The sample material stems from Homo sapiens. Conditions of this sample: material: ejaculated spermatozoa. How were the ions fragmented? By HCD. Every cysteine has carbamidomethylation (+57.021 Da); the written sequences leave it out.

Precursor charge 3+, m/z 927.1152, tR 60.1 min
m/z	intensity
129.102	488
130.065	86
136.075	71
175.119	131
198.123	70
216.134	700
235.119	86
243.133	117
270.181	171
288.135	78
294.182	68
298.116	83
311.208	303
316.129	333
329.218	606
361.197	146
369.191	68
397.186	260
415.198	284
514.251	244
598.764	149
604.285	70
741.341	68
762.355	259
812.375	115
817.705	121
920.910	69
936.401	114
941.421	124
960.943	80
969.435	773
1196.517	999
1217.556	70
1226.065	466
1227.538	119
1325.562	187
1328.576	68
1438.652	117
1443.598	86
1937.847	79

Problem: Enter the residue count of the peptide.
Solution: Residue count: 23.

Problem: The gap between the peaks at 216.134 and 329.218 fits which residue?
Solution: The distance between the peaks is 113.084, which fits the residue mass of leucine or isoleucine (L/I), 113.084.

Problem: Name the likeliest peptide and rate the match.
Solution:
#1 SKIPSITDPHFIDNCIEAHNEWR | confident, 99%

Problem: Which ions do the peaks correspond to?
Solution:
  175.119 y1
  198.123 b2-H2O
  216.134 b2
  235.119 int PH
  243.133 int IE
  288.135 int EW-CO
  298.116 int EW-H2O
  311.208 b3-H2O
  316.129 int EW
  329.218 b3
  361.197 y2
  514.251 int PSITD
  598.764 y9-H2O 2+
  604.285 y4
  741.341 y5
  812.375 y6
  817.705 y20 3+
  920.910 y14 2+
  941.421 y7
  969.435 y15 2+
  1196.517 y9-H2O
  1217.556 y20-NH3 2+
  1226.065 y20 2+
  1328.576 y10
  1443.598 y11
  1937.847 y15